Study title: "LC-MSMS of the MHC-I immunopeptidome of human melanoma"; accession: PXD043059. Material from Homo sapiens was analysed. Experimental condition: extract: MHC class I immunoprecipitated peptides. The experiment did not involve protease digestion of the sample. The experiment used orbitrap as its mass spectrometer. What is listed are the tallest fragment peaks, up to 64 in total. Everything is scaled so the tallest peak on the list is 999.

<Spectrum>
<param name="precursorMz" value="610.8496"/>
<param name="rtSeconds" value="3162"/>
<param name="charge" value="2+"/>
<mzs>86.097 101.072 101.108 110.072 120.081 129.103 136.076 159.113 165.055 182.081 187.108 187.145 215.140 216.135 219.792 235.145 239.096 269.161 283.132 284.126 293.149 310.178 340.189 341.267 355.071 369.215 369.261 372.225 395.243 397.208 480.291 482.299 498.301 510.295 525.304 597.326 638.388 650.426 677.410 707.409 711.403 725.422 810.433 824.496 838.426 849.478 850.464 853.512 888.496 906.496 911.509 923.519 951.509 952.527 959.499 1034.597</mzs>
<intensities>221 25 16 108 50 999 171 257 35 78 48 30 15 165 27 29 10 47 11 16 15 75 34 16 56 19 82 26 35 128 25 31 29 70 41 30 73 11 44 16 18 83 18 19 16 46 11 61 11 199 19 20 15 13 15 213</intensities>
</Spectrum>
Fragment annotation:
y(1) 182.081
y(2) 310.178
y(3) 397.208
y(4) 510.295
y(7) 849.478
y(8) 906.496
y(9) 1034.597
b(2) 187.108
b(4) 372.225
b(5) 2+ 235.145
b(7) 711.403
b(8) 824.496
b(9) 911.509
y(2)-NH3 293.149
y(8)-H2O 888.496
a(2) 159.113
internal SK 216.135
internal GPE 284.126
internal PEL 340.189
imm. L/I 86.097
imm. K 101.108
imm. Y 136.076
Top candidate: SVKGPELLSKY, 0.99
Molecular formula: C56H93N13O17
Calculated monoisotopic mass: 1219.6812 Da
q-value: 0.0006
Organism: Homo sapiens
Residues whose order the peaks leave open: S1-V2, E6-L7